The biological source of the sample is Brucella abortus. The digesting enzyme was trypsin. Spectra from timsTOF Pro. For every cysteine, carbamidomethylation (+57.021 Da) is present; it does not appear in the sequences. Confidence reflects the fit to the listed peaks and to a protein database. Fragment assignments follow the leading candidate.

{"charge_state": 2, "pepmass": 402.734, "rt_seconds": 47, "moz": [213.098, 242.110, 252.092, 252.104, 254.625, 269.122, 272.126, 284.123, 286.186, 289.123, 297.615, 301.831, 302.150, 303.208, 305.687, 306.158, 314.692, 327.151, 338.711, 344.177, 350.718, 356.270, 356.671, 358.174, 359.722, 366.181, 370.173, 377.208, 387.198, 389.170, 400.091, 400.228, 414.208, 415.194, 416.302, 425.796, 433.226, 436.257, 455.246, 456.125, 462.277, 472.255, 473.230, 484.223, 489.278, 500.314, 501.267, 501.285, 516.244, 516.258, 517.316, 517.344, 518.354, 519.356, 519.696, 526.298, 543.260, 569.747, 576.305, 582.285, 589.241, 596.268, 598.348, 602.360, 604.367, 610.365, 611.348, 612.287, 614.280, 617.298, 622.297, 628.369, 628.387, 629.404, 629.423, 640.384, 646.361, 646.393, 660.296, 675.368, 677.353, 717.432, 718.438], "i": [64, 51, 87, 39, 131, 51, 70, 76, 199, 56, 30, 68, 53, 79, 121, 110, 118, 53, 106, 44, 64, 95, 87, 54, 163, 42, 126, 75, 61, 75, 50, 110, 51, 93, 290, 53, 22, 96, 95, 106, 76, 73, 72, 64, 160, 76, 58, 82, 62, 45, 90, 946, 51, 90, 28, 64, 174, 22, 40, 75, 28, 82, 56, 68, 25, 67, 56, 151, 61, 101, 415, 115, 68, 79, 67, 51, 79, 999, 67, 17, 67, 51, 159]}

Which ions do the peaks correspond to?
y2-NH3 at 286.19; y5-H2O++ at 314.69; b4 at 389.17; y3 at 416.30; y4 at 517.34; y5-H2O at 628.39; y5 at 646.39; y6 at 717.43

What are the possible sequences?
SAETLKR (0.99)